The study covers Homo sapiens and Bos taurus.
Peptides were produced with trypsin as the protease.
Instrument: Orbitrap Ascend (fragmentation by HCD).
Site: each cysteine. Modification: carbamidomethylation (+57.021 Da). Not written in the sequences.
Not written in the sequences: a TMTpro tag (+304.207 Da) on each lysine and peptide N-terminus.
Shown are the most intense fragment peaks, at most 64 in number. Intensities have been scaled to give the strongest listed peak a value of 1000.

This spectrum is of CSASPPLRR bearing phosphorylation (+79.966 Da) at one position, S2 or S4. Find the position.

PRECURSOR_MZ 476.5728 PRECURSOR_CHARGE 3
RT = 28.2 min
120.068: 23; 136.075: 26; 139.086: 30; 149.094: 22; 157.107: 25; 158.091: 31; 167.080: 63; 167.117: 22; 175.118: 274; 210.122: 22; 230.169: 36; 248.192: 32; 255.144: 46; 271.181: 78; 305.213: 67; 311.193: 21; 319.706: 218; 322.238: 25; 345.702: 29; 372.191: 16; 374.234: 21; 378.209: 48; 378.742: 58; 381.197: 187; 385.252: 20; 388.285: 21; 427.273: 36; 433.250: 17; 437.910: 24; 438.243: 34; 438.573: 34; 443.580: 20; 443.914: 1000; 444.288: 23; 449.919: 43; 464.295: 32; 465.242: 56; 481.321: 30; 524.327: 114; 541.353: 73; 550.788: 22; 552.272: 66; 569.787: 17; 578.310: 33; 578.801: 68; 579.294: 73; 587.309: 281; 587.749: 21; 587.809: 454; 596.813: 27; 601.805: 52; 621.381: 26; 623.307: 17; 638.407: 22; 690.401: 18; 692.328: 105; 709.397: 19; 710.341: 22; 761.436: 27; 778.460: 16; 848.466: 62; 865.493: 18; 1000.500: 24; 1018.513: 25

The site is S4, that is, CSAS[Phospho]PPLRR. Putting the modification on S4 matches b2 at 552.272 and b3 at 623.307; putting it on S2 does not.

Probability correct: 99%
Peak annotations:
precursor-98^3 443.914
y1 175.118
y5^2 319.706
y4-17 524.327
b4-98 692.328
y4^2 271.181
y4 541.353
cleaved tag 305.213
b2 552.272
b1 465.242
y3-17 427.273
b8-98^2 578.310
PPLR internal 464.295
y1-17 158.091
y5-17 621.381
y1-18 157.107
y5 638.407
y5-17^2 311.193
y8-98 865.493
y8-98^2 433.250
b3 623.307
y7-98 778.460